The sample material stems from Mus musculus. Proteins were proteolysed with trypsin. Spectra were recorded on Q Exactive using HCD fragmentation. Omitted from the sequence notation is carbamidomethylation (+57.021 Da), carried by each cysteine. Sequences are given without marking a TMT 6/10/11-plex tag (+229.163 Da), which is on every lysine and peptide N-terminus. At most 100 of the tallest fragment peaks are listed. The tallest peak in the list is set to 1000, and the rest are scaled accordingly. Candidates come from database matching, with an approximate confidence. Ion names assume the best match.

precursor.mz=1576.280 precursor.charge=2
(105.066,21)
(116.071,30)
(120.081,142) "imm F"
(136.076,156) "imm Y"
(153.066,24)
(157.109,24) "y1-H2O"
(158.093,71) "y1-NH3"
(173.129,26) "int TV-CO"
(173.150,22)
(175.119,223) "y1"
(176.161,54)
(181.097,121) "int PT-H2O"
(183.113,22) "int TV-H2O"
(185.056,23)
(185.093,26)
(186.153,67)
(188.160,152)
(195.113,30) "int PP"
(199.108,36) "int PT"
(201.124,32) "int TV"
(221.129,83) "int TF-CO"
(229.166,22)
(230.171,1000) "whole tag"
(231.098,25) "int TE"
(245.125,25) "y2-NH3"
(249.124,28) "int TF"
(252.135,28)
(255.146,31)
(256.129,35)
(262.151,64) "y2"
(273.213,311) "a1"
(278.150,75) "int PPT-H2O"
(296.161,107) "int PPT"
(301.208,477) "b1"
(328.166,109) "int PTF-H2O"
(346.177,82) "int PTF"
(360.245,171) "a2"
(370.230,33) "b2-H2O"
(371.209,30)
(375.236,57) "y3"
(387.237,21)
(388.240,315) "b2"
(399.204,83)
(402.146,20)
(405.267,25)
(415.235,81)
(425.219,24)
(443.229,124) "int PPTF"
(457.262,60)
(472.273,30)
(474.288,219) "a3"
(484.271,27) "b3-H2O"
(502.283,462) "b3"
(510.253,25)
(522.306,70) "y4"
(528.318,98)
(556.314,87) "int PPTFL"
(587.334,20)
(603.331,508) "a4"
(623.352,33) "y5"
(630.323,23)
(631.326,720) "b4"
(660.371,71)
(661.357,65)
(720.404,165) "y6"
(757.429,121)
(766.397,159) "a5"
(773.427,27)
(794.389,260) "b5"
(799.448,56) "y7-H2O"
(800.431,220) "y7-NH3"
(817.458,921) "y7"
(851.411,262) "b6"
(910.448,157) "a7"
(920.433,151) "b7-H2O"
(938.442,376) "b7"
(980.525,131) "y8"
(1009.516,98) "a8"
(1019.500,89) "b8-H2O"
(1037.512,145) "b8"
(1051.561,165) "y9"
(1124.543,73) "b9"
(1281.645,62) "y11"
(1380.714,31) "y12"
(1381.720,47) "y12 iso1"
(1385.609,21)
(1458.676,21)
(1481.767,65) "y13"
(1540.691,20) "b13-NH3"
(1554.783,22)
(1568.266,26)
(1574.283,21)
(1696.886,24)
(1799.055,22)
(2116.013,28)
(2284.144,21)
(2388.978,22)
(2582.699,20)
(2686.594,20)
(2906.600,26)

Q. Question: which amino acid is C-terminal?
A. That is arginine (R).

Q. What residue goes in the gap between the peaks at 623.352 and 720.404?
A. Difference 97.052, in line with proline (P) (residue mass 97.053).

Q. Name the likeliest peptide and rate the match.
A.
  ASNEYGSVSCTATLTVTEAYPPTFLSR	99%

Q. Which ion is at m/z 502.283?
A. The ion observed at m/z 502.283 is b3. It represents the first 3 residues (ASN), charge 1+.

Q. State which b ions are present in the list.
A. b1, b2, b3, b4, b5, b6, b7, b8 and b9.

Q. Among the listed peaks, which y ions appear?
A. y1, y2, y3, y4, y5, y6, y7, y8, y9, y11, y12 and y13.